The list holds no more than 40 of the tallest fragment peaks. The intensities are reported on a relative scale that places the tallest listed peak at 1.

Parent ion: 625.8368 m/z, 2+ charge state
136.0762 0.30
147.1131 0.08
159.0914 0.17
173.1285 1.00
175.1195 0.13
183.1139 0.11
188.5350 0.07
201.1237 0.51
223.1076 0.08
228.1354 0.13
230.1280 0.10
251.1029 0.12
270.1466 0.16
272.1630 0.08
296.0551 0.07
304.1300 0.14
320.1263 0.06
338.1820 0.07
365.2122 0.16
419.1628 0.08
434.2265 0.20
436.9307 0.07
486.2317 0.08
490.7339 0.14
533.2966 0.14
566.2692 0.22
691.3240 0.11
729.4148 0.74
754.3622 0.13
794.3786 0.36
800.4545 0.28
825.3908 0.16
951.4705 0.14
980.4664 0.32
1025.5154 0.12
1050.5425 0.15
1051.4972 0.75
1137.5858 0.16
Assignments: 147.1131 [y1 +K] | 434.2265 [y4 +SAE] | 533.2966 [y5 +V] | 729.4148 [y7 +PV] | 365.2122 [y7^2+] | 800.4545 [y8 +A] | 1050.5425 [y10 +SY] | 1137.5858 [y11 +S] | 201.1237 [b2 +LS] | 183.1139 [b2-H2O] | 270.1466 [b3-H2O] | 173.1285 [a2] | 223.1076 [SY-CO internal] | 251.1029 [SY internal] | 136.0762 [immonium Y]
Leading candidate: LSSYAPVVSAEK
Certainty: high
Chemical formula: C56H91N13O19; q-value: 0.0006; Precursor neutral mass: 1249.659 Da

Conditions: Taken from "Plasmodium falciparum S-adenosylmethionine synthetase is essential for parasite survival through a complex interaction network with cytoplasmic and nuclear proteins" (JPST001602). The study characterises S-adenosylmethionine synthetase (PfSAMS) of Plasmodium falciparum with a conditional knockdown and proximity-dependent biotin identification (BioID). Parasite lines expressing PfSAMS fused to GFP-BirA were biotin-labelled, and biotinylated proteins from schizonts or gametocytes were enriched on streptavidin and compared with controls to define the PfSAMS interaction network. Recorded for this sample: organism: Plasmodium falciparum; strain: NF54; extract: streptavidin pull-down of biotinylated proteins; method: nanoLC-MS/MS Orbitrap Exploris 480 DDA positive mode. Proteolytic enzyme: trypsin. The peptide ions were fragmented by HCD.